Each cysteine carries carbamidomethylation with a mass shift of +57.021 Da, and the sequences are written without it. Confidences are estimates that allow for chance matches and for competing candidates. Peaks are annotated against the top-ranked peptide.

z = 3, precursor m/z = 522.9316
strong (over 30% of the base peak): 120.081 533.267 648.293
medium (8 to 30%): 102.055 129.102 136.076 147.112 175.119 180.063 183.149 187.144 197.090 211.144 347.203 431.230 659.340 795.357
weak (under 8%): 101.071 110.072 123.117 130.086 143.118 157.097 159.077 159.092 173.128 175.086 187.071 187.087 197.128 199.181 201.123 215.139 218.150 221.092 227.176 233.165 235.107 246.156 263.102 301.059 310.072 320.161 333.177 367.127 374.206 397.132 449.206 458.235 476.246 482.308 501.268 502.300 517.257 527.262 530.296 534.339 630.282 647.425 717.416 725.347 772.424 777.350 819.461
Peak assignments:
y1+ 175.12
y2+ 246.16
y3+ 347.20
y4+ 476.25
y5+ 533.27
y6+ 648.29
y7+ 795.36
b2+ 211.14
b3+ 374.21
b4+ 431.23
b5+ 530.30
b6+ 659.34
b7+ 772.42
y4-H2O+ 458.24
y6-H2O+ 630.28
y7-H2O+ 777.35
a2+ 183.15
a5+ 502.30
precursor-NH3+++ 517.26
internal-GV-CO 129.10
internal-GV 157.10
internal-GE-CO 159.08
internal-GE 187.07
internal-YG 221.09
internal-FD-CO 235.11
internal-FD 263.10
internal-YGV 320.16
internal-YGVE 449.21
E immonium 102.06
F immonium 120.08
Y immonium 136.08
Best hit: PIYGVELFDGETAR 0.99
Molecular formula: C71H107N17O23
Monoisotopic mass: 1565.7726 Da
Bonds covered: 12 of 13
Source protein: Titin isoform X1 (ttn.1, A0AC58GHJ4)
Residues: 6031-6044
Protein's organism: Danio rerio
Neutral mass: 1565.773 Da
Residues whose order the peaks leave open: P1-I2

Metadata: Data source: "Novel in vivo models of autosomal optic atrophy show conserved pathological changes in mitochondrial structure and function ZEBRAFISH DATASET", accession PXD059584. Sample: Danio rerio. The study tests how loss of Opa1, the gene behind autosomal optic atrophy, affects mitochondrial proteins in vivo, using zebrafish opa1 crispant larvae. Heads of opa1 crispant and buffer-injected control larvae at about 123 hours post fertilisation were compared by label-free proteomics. Conditions of this sample: material: larval heads. Enzymatic digestion was performed using trypsin. Spectra from Q Exactive. Fragment peaks have been charge-reduced to 1+ wherever their charge could be determined.